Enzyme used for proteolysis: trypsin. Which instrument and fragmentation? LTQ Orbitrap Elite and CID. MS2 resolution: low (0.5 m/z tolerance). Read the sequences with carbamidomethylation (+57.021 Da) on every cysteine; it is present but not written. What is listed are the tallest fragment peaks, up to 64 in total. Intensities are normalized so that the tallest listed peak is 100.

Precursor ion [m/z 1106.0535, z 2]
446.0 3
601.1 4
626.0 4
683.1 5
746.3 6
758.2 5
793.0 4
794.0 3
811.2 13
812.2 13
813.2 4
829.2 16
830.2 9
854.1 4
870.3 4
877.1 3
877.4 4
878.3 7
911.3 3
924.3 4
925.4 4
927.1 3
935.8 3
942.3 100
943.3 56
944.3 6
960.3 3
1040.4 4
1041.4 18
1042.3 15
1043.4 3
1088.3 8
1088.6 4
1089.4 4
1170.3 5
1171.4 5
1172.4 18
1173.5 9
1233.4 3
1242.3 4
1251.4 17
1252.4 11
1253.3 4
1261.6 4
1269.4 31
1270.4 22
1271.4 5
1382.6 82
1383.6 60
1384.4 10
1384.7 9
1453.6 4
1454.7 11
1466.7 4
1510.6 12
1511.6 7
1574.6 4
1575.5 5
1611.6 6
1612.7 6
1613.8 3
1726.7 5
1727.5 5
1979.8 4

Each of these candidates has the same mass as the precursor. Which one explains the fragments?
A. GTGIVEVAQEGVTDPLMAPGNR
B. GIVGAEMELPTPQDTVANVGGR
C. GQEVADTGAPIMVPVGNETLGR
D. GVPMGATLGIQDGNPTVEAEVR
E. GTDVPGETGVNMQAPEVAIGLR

(C)

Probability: 99%
What each peak is: y4 446.0 | y7 746.3 | y9 942.3 | y10 1041.4 | y11 1172.4 | y13 1382.6 | y14 1453.6 | y15 1510.6 | y16 1611.6 | y17 1726.7 | b8 758.2 | b9 829.2 | b12 1170.3 | b13 1269.4 | b20 1979.8 | y9-H2O 924.3 | b7-H2O 683.1 | b9-H2O 811.2 | b13-H2O 1251.4 | b9 iso1 830.2 | y9 iso1 943.3 | y10 iso1 1042.3 | y11 iso1 1173.5 | b13 iso1 1270.4 | y13 iso1 1383.6 | y15 iso1 1511.6 | y16 iso1 1612.7 | y17 iso1 1727.5